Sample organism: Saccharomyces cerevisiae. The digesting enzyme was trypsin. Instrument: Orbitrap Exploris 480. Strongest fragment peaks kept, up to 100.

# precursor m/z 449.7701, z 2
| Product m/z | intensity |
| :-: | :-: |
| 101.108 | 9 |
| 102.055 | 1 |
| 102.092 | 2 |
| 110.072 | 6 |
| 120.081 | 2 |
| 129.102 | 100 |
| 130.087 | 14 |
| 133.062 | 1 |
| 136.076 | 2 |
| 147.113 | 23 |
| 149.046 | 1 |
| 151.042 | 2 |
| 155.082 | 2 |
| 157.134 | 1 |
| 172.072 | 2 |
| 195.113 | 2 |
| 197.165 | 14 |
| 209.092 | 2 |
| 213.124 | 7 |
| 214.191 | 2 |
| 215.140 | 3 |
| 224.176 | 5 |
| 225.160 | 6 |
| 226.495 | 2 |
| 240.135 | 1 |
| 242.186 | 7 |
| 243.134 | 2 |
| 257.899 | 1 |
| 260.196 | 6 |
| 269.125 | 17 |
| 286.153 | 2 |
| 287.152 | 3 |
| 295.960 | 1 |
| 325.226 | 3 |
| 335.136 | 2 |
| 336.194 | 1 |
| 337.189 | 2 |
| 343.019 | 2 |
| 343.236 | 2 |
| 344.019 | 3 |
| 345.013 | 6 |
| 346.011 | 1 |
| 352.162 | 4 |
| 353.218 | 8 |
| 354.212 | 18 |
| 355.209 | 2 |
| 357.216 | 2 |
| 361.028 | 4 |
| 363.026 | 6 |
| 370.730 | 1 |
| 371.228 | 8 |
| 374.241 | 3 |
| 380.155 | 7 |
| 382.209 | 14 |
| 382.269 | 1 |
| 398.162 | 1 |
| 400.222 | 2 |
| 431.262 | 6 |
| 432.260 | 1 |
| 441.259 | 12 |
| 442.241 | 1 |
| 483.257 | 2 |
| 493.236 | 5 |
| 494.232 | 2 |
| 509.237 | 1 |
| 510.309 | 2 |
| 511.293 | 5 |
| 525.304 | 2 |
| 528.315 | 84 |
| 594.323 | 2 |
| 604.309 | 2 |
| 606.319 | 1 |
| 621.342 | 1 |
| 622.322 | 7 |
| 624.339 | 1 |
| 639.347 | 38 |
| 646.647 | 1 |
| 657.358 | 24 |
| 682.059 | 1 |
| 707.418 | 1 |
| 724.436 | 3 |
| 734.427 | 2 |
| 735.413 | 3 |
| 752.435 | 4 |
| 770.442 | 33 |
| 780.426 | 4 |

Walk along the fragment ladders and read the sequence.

The precursor has m/z 449.7701 and charge 2+, which gives a neutral mass of 897.526 Da.

The y ladder begins at 19.018 (water plus a proton) and is read from the C-terminus:
y1 147.113: +128.095 = K
y2 260.196: +113.083 = L/I
y3 374.241: +114.045 = N
y4 431.262: +57.021 = G
y5 528.315: +97.053 = P
y6 657.358: +129.043 = E
y7 770.442: +113.084 = L/I
Taking the last y ion from MH+ leaves 128.09 = K

For the b series, read from the N-terminus and start from a proton (1.007):
b2 242.186: +241.179 = a gap (could be K + L/I, in either order)
b3 371.228: +129.042 = E
b5 525.304: +154.076 = a gap (could be G + P, in either order)
b6 639.347: +114.043 = N
b7 752.435: +113.088 = L/I
From the last b ion to the whole peptide (MH+ - H2O): 128.09 = K

The peptide KLEPGNIK is the match, with a theoretical mass of 897.528 Da. The ladders do not distinguish L from I.

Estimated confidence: 0.99
Assignments:
mz,ion
129.102,y1-H2O
528.315,y5
639.347,b6
770.442,y7
657.358,y6
147.113,y1
269.125,internal PGN
130.087,y1-NH3
382.209,internal PGNI
441.259,p-NH3^2
101.108,a1
353.218,b3-H2O
371.228,b3
622.322,b6-NH3
242.186,b2
225.160,b2-NH3
431.262,y4
260.196,y2
224.176,b2-H2O
511.293,y5-NH3
752.435,b7
374.241,y3
724.436,a7
215.140,internal LE-CO
172.072,internal GN
214.191,a2
525.304,b5
357.216,y3-NH3
243.134,internal LE
734.427,b7-H2O
155.082,internal PG
343.236,a3
102.055,E immonium
621.342,b6-H2O